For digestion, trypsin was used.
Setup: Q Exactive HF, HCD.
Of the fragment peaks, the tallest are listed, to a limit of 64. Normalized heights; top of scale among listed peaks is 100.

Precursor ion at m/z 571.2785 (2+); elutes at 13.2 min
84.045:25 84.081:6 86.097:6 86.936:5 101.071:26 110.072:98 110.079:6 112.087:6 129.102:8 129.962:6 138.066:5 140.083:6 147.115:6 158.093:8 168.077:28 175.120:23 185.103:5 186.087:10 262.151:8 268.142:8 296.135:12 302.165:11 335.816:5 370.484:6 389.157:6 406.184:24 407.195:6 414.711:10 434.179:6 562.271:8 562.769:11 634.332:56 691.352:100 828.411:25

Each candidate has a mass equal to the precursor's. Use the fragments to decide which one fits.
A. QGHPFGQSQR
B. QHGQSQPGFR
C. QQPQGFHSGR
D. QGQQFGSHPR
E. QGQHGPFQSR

Candidate E. The b and y ion matches total 2 for A, 2 for B, 1 for C, 4 for D and 7 for E.

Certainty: secure
Peak labels: 175.120 y1, 262.151 y2, 634.332 y5, 691.352 y6, 828.411 y7, 414.711 y7++, 186.087 b2, 168.077 b2-H2O, 296.135 b3-H2O, 434.179 b4-NH3, 101.071 a1, 158.093 a2, 562.271 prec-H2O++, 562.769 prec-NH3++, 84.045 Q-NH3 immonium, 110.072 H immonium, 112.087 R-NH3 immonium